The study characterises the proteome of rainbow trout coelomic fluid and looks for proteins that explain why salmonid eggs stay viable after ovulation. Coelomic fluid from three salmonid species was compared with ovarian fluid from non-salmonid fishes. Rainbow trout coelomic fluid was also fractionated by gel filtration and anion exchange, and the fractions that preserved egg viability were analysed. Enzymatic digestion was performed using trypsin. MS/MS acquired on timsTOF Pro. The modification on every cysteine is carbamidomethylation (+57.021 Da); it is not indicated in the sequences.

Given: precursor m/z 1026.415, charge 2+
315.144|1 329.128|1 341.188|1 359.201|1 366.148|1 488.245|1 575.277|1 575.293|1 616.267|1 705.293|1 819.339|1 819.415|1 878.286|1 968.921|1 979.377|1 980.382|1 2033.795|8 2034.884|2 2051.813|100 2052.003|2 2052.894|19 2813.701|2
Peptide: WQSVDGGDEVCNGCEPSR, 90%
Modifications: only the fixed ones
Elemental formula: C81H122N26O33S2
Bond coverage: 7 of 17
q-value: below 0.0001
Measured neutral mass: 2050.815 Da
Order not fixed by the main ion series: W1-Q2, S3-D5, G6-V10, G13-C14, P16-R18
Matched peaks: 359.201 = y(3) | 488.245 = y(4) | 705.293 = y(6) | 819.339 = y(7) | 979.377 = y(8) | 315.144 = b(2) | 616.267 = b(5) | 341.188 = y(3)-H2O | 2051.813 = precursor | 980.382 = y(8) 13C